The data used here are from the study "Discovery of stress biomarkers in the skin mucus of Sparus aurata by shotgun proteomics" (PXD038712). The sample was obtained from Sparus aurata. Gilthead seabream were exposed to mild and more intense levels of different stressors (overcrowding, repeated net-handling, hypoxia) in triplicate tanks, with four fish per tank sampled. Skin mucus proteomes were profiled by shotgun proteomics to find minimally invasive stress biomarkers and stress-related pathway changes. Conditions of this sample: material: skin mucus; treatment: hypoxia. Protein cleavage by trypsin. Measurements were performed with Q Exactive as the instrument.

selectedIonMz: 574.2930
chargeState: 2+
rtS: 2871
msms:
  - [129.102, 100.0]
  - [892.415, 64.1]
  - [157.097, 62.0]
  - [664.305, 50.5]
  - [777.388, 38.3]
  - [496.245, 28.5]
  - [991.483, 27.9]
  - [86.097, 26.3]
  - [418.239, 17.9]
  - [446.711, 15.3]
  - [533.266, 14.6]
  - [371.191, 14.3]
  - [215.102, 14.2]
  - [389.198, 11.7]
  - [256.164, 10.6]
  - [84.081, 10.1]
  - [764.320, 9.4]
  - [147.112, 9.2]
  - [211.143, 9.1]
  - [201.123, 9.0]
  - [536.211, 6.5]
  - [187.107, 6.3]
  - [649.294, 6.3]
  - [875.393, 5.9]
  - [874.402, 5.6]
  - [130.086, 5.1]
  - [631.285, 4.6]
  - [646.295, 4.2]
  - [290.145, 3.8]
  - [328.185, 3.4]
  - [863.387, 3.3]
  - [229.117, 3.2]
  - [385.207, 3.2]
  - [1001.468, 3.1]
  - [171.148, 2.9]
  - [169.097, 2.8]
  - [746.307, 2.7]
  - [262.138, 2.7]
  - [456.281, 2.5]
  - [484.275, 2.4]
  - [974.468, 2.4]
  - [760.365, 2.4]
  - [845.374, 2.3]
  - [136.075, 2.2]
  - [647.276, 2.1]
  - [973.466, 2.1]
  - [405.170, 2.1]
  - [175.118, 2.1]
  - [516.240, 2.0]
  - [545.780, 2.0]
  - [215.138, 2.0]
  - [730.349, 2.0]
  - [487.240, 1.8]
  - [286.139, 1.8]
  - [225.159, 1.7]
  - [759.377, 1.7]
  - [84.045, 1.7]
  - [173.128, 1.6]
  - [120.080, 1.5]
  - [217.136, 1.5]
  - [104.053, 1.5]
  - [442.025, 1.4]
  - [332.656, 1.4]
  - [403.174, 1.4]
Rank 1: GVVDIMDRDK (0.99)
PTMs: none; Molecular formula: C47H82N14O17S; Theoretical neutral mass: 1146.5703 Da; Explained intensity: 88%; Protein match: Desmoplakin b (LOC115591463, A0A671W225); Species: Sparus aurata; Observed mass: 1146.571 Da; Order not fixed by the main ion series: none
Matched peaks: 84.081 is Imm-K-17, 86.097 is Imm-L/I, 104.053 is Imm-M, 129.102 is a2, 130.086 is y1-17, 147.112 is y1, 157.097 is b2, 187.107 is internal VD-28, 201.123 is internal DI-28, 215.102 is internal VD, 229.117 is internal DI, 256.164 is b3, 262.138 is y2, 328.185 is internal VDI, 332.656 is y5^2+, 371.191 is b4, 389.198 is y6^2+, 403.174 is internal MDR, 418.239 is y3, 446.711 is y7^2+, 456.281 is a5, 484.275 is b5, 487.240 is y8-18^2+, 496.245 is y8^2+, 516.240 is y4-17, 533.266 is y4, 545.780 is y9^2+, 646.295 is y5-18, 647.276 is y5-17, 664.305 is y5, 759.377 is y6-18, 760.365 is y6-17, 777.388 is y6, 874.402 is y7-18, 875.393 is y7-17, 892.415 is y7, 973.466 is y8-18, 974.468 is y8-18 iso1, 991.483 is y8, 1001.468 is b9